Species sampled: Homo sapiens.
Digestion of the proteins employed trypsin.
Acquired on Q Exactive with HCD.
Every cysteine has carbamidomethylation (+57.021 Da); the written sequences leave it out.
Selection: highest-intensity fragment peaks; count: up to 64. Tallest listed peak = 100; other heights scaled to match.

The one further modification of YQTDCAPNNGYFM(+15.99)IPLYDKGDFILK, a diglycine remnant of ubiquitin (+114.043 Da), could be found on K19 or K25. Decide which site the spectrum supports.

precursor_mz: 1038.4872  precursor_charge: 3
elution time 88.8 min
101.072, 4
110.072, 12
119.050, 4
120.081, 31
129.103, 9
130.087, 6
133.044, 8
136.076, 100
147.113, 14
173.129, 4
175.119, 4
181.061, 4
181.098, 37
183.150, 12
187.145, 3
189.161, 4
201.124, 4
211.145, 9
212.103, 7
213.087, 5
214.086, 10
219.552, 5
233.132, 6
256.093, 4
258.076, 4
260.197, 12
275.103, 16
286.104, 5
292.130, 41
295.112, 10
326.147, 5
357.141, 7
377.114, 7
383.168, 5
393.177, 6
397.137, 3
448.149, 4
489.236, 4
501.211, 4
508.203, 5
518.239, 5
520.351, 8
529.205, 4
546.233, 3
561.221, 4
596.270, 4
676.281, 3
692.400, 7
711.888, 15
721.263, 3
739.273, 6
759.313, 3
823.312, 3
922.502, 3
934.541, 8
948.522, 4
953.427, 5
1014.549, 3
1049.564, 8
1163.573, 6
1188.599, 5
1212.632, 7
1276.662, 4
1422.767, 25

Position of the modification: K19. Written out: YQTDCAPNNGYFM(+15.99)IPLYDK(+114.04)GDFILK. Ion evidence (y1 at 147.113, y2 at 260.197 and y4 at 520.351) fits K19, not K25.

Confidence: 99%
Peaks accounted for: 136.076 = Imm-Y, 292.130 = b2, 120.081 = Imm-F, 1422.767 = y11, 275.103 = b2-NH3, 711.888 = y11²⁺, 147.113 = y1, 260.197 = y2, 183.150 = IP-CO internal, 295.112 = FM(+15.99) internal, 129.103 = y1-H2O, 211.145 = IP internal, 133.044 = Imm-C(cam), 1049.564 = y8, 520.351 = y4, 934.541 = y7, 212.103 = PN internal, 1212.632 = y9, 377.114 = TDC internal, 692.400 = y6, 393.177 = b3, 739.273 = b6, 130.087 = y1-NH3, 326.147 = PNN internal, 383.168 = PNNG internal, 508.203 = b4, 101.072 = Imm-Q, 489.236 = PLYD internal, 448.149 = TDCA internal, 721.263 = b6-H2O, 546.233 = PNNGY internal, 187.145 = y3²⁺